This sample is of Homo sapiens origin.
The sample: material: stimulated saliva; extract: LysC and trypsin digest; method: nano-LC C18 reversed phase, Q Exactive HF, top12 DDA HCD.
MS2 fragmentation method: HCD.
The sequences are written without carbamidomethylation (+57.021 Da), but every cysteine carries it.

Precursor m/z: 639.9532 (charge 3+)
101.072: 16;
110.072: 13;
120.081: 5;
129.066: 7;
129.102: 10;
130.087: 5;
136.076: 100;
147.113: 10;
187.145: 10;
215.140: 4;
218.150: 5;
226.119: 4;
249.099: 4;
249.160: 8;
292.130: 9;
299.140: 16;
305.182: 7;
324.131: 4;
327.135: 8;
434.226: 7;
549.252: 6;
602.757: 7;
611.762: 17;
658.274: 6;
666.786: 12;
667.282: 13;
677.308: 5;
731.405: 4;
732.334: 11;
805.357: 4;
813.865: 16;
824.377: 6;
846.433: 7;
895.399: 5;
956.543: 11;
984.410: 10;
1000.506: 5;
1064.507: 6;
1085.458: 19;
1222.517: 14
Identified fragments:
  147.113 y1
  218.150 y2
  305.182 y3
  434.226 y4
  549.252 y5
  677.308 y6
  824.377 y7
  984.410 y8
  1085.458 y9
  1222.517 y10
  611.762 y10++
  732.334 y12++
  813.865 y13++
  895.399 y14++
  129.066 b2
  292.130 b3
  129.102 y1-H2O
  130.087 y1-NH3
  602.757 y10-H2O++
  666.786 y11-H2O++
  667.282 y11-NH3++
  805.357 y13-NH3++
  101.072 a2
  299.140 internal-YY-CO
  327.135 internal-YY
  110.072 imm(H)
  120.081 imm(F)
  136.076 imm(Y)
Interpretation: GAYYIQHTCFQDESAK (firm)
PTMs: only the fixed ones | Formula: C84H120N22O28S | Cleavages seen: 13 of 15 | Organism: Homo sapiens | Neutral mass: 1916.838 Da | Residues whose order the peaks leave open: G1-A2, I5-Q6